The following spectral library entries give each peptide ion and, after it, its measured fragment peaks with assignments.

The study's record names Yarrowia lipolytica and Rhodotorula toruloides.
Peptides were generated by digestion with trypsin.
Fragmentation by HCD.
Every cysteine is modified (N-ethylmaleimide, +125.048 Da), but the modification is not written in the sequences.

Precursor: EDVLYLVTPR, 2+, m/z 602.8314
| 136.075 | 4.2 | imm(Y)
| 175.118 | 3.3 | y1
| 178.314 | 2.0 |
| 181.060 | 1.6 |
| 185.164 | 2.2 | internal VL-CO
| 199.070 | 3.3 |
| 213.159 | 2.3 | internal VL
| 217.081 | 3.3 | a2
| 227.066 | 8.5 | b2-H2O
| 245.076 | 33.2 | b2
| 249.159 | 5.2 | internal LY-CO
| 255.144 | 3.7 | y2-NH3
| 272.171 | 10.6 | y2
| 277.154 | 5.6 | internal LY
| 280.128 | 1.5 |
| 298.139 | 9.4 |
| 316.148 | 2.7 | a3
| 326.134 | 9.3 | b3-H2O
| 328.185 | 2.7 | internal DVL
| 329.193 | 2.8 |
| 344.144 | 34.1 | b3
| 356.189 | 1.8 | y3-NH3
| 358.160 | 1.2 |
| 373.219 | 26.2 | y3
| 374.721 | 1.6 | y6²⁺
| 376.221 | 2.7 | internal VLY
| 390.237 | 1.3 | internal LYL
| 408.138 | 1.6 |
| 411.223 | 9.0 |
| 428.261 | 1.4 |
| 429.233 | 3.0 | a4
| 434.197 | 3.1 |
| 439.218 | 17.2 | b4-H2O
| 454.274 | 1.7 | y4-H2O
| 457.228 | 8.4 | b4
| 462.185 | 1.8 |
| 472.286 | 35.1 | y4
| 479.205 | 1.1 |
| 489.305 | 1.2 | internal VLYL
| 491.251 | 1.7 | internal DVLY
| 507.209 | 2.0 |
| 521.223 | 2.5 |
| 547.282 | 1.2 |
| 574.286 | 1.9 |
| 575.271 | 1.9 |
| 585.370 | 66.1 | y5
| 592.295 | 3.0 | a5
| 620.292 | 6.1 | b5
| 704.404 | 1.6 |
| 705.383 | 1.1 | a6
| 715.362 | 2.9 | b6-H2O
| 733.373 | 3.2 | b6
| 748.432 | 100.0 | y6
| 775.818 | 1.9 |
| 776.335 | 1.2 |
| 784.825 | 1.0 |
| 785.336 | 1.1 |
| 861.323 | 1.2 |
| 861.515 | 50.1 | y7
| 890.375 | 2.4 |
| 960.583 | 10.7 | y8
| 1075.618 | 1.3 | y9
Posterior probability: 99%

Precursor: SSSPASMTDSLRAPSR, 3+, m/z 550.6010
| 110.070 | 3.9 |
| 120.080 | 3.2 |
| 129.065 | 3.3 |
| 129.101 | 2.7 |
| 136.075 | 5.1 |
| 141.101 | 4.0 | internal PA-CO
| 147.075 | 5.5 | a2
| 157.060 | 4.7 | b2-H2O
| 157.096 | 3.1 | internal SP-CO
| 157.133 | 3.2 |
| 169.096 | 4.6 | internal PA
| 175.070 | 3.9 | b2
| 175.118 | 7.0 | y1
| 178.324 | 2.4 |
| 185.091 | 3.3 | internal SP
| 185.127 | 3.7 |
| 235.107 | 4.2 |
| 238.117 | 6.8 |
| 244.092 | 9.2 | b3-H2O
| 248.159 | 2.9 |
| 256.165 | 5.1 |
| 294.181 | 2.7 |
| 387.209 | 2.6 |
| 393.732 | 9.9 | y7²⁺
| 410.138 | 4.5 |
| 419.209 | 4.4 |
| 439.227 | 3.3 |
| 457.564 | 6.4 |
| 459.245 | 3.4 |
| 463.569 | 83.8 | y13³⁺
| 480.569 | 2.5 |
| 486.576 | 30.7 |
| 492.580 | 14.9 | y14³⁺
| 492.742 | 6.4 |
| 501.768 | 8.5 | y9²⁺
| 505.169 | 4.2 |
| 509.245 | 4.1 |
| 517.756 | 3.3 |
| 518.257 | 28.3 |
| 532.249 | 3.8 |
| 541.244 | 13.3 |
| 544.601 | 4.4 | parent-H2O³⁺
| 552.275 | 3.0 |
| 567.290 | 12.9 | y10²⁺
| 576.286 | 4.8 |
| 577.290 | 8.0 |
| 610.805 | 65.5 | y11²⁺
| 644.333 | 4.7 |
| 646.324 | 42.8 | y12²⁺
| 647.568 | 2.9 |
| 651.320 | 2.7 |
| 685.846 | 2.6 | y13-H2O²⁺
| 686.349 | 2.8 | y13-H2O²⁺ M+1
| 689.369 | 2.5 |
| 690.378 | 5.5 |
| 694.850 | 100.0 | y13²⁺
| 729.363 | 2.5 | y14-H2O²⁺
| 731.365 | 7.5 |
| 738.365 | 30.1 | y14²⁺
| 781.878 | 3.5 | y15²⁺
| 844.451 | 3.3 |
| 864.429 | 2.6 |
| 865.436 | 7.9 |
| 915.487 | 2.8 |
Posterior probability: 99%

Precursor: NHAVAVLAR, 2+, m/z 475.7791
| 110.070 | 7.5 | imm(H)
| 129.101 | 3.0 |
| 130.085 | 2.2 |
| 141.101 | 1.4 |
| 145.060 | 2.7 |
| 147.112 | 4.1 |
| 166.060 | 3.5 |
| 175.118 | 7.3 | y1
| 178.319 | 1.6 |
| 179.091 | 2.2 |
| 198.087 | 1.4 |
| 207.086 | 3.3 |
| 209.102 | 4.3 | internal HA
| 212.102 | 3.0 |
| 216.097 | 2.8 |
| 224.113 | 7.8 | a2
| 227.125 | 5.7 |
| 229.128 | 2.2 | y2-NH3
| 235.081 | 33.8 | b2-NH3
| 246.155 | 1.9 | y2
| 252.108 | 62.2 | b2
| 288.108 | 2.5 |
| 289.092 | 2.0 |
| 295.140 | 2.7 |
| 305.134 | 3.6 | b3-H2O
| 306.119 | 11.7 | b3-NH3
| 313.150 | 3.3 |
| 323.145 | 25.5 | b3
| 339.662 | 1.6 |
| 342.212 | 1.9 | y3-NH3
| 356.192 | 2.3 |
| 359.239 | 4.0 | y3
| 366.176 | 3.5 |
| 384.186 | 9.7 |
| 405.186 | 3.6 | b4-NH3
| 418.758 | 25.5 | y8²⁺
| 422.214 | 6.0 | b4
| 423.750 | 6.8 |
| 435.750 | 1.5 |
| 436.759 | 2.4 |
| 437.216 | 1.5 |
| 449.747 | 20.8 |
| 455.705 | 1.6 |
| 458.260 | 12.2 |
| 458.313 | 4.0 |
| 458.753 | 27.7 |
| 463.229 | 1.9 |
| 466.774 | 2.6 | parent-H2O²⁺
| 467.266 | 44.7 | parent-NH3²⁺
| 481.239 | 3.2 |
| 491.283 | 1.5 |
| 493.251 | 2.9 | b5
| 529.344 | 29.4 | y5
| 552.278 | 2.5 |
| 560.281 | 1.5 |
| 561.281 | 1.8 |
| 578.312 | 3.0 |
| 592.320 | 2.2 | b6
| 608.255 | 1.5 |
| 628.413 | 57.1 | y6
| 638.398 | 2.7 |
| 699.450 | 100.0 | y7
| 709.434 | 3.6 |
| 807.413 | 1.4 |
Posterior probability: 99%

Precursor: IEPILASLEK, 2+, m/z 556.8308
| 129.102 | 1.2 | y1-H2O
| 147.113 | 2.4 | y1
| 178.322 | 1.8 |
| 183.149 | 19.6 | internal PI-CO
| 211.144 | 11.4 | internal PI
| 215.139 | 34.4 | a2
| 243.134 | 26.0 | b2
| 324.228 | 3.4 | internal PIL
| 387.243 | 1.1 | y7²⁺
| 395.267 | 2.0 | internal PILA
| 435.260 | 1.3 | b4-H2O
| 435.769 | 100.0 | y8²⁺
| 444.220 | 16.0 |
| 476.271 | 5.3 | y4
| 482.298 | 1.4 | internal PILAS
| 529.309 | 10.8 |
| 547.308 | 10.8 | y5
| 577.372 | 1.6 |
| 595.383 | 1.4 | internal PILASL
| 660.392 | 37.4 | y6
| 724.424 | 3.1 | b7
| 773.475 | 10.6 | y7
| 870.528 | 83.3 | y8
| 981.560 | 1.6 | y9-H2O
| 999.569 | 3.2 | y9
Posterior probability: 99%